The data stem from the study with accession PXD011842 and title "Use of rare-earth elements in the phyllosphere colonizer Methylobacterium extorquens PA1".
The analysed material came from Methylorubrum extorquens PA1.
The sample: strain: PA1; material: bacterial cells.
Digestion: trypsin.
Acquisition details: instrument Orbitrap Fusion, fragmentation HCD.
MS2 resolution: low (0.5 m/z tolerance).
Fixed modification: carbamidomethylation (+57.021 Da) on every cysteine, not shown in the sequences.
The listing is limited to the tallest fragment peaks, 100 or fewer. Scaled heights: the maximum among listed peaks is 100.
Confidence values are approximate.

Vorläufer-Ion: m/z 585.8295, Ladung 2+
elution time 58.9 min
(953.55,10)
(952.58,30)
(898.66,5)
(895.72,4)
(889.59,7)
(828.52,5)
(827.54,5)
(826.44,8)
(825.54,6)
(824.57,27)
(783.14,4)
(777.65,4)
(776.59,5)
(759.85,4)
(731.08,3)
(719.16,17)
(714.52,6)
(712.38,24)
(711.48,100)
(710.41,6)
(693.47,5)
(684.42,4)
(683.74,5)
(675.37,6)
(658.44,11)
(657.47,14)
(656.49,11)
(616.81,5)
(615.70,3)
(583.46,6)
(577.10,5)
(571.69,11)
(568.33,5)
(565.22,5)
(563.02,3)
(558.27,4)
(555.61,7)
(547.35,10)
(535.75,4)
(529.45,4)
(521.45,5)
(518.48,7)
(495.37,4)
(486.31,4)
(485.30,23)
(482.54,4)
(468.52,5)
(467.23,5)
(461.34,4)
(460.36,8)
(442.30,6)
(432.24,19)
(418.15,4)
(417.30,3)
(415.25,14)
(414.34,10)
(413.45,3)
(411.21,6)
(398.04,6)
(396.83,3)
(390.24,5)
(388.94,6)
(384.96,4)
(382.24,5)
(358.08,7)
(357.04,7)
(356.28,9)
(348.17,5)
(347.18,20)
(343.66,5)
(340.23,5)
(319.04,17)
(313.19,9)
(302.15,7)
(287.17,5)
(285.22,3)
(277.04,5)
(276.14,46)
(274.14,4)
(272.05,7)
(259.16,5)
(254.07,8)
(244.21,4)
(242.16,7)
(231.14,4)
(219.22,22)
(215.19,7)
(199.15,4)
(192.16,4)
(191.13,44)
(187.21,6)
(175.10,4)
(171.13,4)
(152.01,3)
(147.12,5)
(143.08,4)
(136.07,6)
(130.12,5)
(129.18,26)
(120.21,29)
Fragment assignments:
  120.21 Imm-F
  129.18 y1-H2O
  147.12 y1
  191.13 a2
  219.22 b2
  276.14 b3
  340.23 y3-NH3
  347.18 b4
  356.28 y7++
  414.34 y4
  432.24 a5
  442.30 b5-H2O
  460.36 b5
  485.30 y5
  486.31 y5 13C
  693.47 y7-H2O
  711.48 y7
  712.38 y7 13C
  824.57 y8
  825.54 y8 13C
  952.58 y10
  953.55 y10 13C
Suggested sequence: AFGALPEAGPLK
Probability: 0.99
Next best: nothing close
Modifications: none
Elemental formula: C55H87N13O15
Matched intensity: 51%
Bond coverage: 7 of 11
Precursor neutral mass: 1169.644 Da